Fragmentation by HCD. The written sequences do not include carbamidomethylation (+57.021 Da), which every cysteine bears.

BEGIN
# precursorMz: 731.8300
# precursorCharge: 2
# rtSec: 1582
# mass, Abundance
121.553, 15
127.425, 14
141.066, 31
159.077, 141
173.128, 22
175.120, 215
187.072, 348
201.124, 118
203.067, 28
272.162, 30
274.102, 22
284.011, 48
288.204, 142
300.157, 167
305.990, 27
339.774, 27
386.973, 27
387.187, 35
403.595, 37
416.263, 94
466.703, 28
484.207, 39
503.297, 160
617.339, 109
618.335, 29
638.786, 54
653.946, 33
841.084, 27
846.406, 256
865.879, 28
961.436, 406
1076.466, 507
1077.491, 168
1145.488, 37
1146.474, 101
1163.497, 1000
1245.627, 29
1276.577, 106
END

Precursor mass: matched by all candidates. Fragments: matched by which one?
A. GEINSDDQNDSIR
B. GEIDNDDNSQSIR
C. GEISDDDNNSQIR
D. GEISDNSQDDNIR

GEISDDDNNSQIR, candidate C. Counting the matched b and y ions gives 7 for A, 8 for B, 13 for C and 10 for D.

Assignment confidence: secure, 99%
Fragment matches: y(1) (175.120), y(2) (288.204), y(3) (416.263), y(4) (503.297), y(5) (617.339), y(7) (846.406), y(8) (961.436), y(9) (1076.466), y(10) (1163.497), y(11) (1276.577), b(2) (187.072), b(3) (300.157), b(4) (387.187), y(10)-H2O (1145.488), y(10)-NH3 (1146.474), b(5)-H2O (484.207), a(2) (159.077), a(3) (272.162), internal-IS-CO (173.128), internal-IS (201.124), internal-SD (203.067)